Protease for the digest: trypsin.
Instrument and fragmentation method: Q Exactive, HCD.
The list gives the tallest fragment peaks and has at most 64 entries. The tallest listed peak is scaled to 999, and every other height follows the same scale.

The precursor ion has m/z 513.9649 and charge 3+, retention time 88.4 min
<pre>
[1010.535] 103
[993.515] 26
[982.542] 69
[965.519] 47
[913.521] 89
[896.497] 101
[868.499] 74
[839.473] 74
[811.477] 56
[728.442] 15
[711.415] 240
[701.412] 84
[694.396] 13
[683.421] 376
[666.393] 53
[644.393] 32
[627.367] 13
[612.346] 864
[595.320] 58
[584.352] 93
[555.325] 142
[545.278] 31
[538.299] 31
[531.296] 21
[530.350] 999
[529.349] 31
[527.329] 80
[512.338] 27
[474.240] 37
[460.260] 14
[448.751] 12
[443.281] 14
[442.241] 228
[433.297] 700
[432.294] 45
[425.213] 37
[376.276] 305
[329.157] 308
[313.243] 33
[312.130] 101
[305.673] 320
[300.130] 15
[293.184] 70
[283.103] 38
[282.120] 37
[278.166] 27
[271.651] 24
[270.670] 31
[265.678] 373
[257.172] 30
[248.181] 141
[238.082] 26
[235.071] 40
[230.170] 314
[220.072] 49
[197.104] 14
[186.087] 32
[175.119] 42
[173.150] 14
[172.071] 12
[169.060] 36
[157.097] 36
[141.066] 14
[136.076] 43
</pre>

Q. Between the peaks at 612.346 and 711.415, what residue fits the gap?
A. The residue matching the gap of 99.069 is valine (V), residue mass 99.068.

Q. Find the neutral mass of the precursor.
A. 1538.873 Da, the result of (m/z minus 1.00728) times 3.

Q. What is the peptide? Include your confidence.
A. RGDIIGVQGNPGK[TMT6plex]
Estimated confidence: near certain, 99%
Also possible: n/a

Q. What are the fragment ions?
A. y(1) = 376.28, y(2) = 433.30, y(3) = 530.35, y(3)++ = 265.68, y(4) = 644.39, y(5) = 701.41, b(3) = 329.16, b(4) = 442.24, b(5) = 555.33, b(5)++ = 278.17, b(6) = 612.35, b(7) = 711.42, b(8) = 839.47, b(9) = 896.50, b(9)++ = 448.75, b(10) = 1010.54, y(3)-H2O = 512.34, y(4)-NH3 = 627.37, b(2)-NH3 = 197.10, b(3)-NH3 = 312.13, b(4)-NH3 = 425.21, b(5)-NH3 = 538.30, b(6)-NH3 = 595.32, b(10)-NH3 = 993.52, a(5) = 527.33, a(6) = 584.35, a(7) = 683.42, a(8) = 811.48, a(9) = 868.50, a(10) = 982.54, internal-GV = 157.10, internal-GN = 172.07, internal-QG = 186.09, internal-QGN = 300.13, whole tag = 230.17

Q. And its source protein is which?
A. Lysine--tRNA ligase (KARS1, Q15046), residues 178 to 190.

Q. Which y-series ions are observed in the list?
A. y1, y2, y3, y4 and y5.

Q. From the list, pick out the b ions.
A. b3, b4, b5, b6, b7, b8, b9 and b10.